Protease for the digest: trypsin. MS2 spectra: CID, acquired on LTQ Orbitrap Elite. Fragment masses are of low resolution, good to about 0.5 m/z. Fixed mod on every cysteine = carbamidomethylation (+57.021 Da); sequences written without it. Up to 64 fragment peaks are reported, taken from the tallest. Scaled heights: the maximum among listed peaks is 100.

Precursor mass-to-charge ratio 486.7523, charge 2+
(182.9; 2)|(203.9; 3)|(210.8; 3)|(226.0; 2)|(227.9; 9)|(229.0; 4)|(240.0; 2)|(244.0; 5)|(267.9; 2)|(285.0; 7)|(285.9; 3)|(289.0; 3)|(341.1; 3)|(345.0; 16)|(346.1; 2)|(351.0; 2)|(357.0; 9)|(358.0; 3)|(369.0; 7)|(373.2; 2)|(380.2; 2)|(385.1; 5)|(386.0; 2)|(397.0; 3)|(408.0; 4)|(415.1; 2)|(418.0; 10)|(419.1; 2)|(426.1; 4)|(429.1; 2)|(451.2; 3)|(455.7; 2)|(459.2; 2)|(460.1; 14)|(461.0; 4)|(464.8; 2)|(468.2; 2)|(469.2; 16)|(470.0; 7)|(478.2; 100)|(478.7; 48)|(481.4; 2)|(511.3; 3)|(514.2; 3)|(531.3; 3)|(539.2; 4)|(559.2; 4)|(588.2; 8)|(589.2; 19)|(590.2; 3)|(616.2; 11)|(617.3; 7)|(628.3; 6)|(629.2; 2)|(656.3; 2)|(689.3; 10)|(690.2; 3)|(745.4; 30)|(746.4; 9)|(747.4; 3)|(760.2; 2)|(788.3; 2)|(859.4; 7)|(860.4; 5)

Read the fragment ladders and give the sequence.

Precursor m/z = 486.7523, charge = 2+, neutral mass = 971.490 Da.

y series | from C-terminus | start H2O + H+ (19.018):
y ion 345.0: +326.0 = a gap consistent with Y + Y
y ion 460.1: +115.1 = D
y ion 559.2: +99.1 = V
y ion 616.2: +57.0 = G
y ion 745.4: +129.2 = E
y ion 859.4: +114.0 = N
Remainder from the last y ion to MH+: 113.1 = L/I

From a start of one proton (1.007), the b ions read from the N-terminal end:
b2 227.9: +226.9 = tentatively A + R, or K/Q + V, or L/I + N, order unknown
b3 357.0: +129.1 = E
b ion 628.3: +271.3 = tentatively D + R, order unknown
End of the b ladder to MH+ - H2O: 326.2 = a gap consistent with Y + Y

Result: LNEGVD[326.0 Da], incomplete where a mass is shown. L = Leu or Ile.

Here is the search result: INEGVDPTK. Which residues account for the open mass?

PTK weighs 326.195, for the gap of 326.0.
Calculated mass 971.492 Da; observed 971.490 Da.

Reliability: very high, 99%
Peak labels: [(227.9, "b2"), (345.0, "y3"), (357.0, "b3"), (358.0, "b3 isotope"), (397.0, "b4-NH3"), (460.1, "y4"), (461.0, "y4 isotope"), (478.7, "prec-NH3^2+"), (559.2, "y5"), (616.2, "y6"), (628.3, "b6"), (629.2, "b6 isotope"), (745.4, "y7"), (746.4, "y7 isotope"), (859.4, "y8"), (860.4, "y8 isotope")]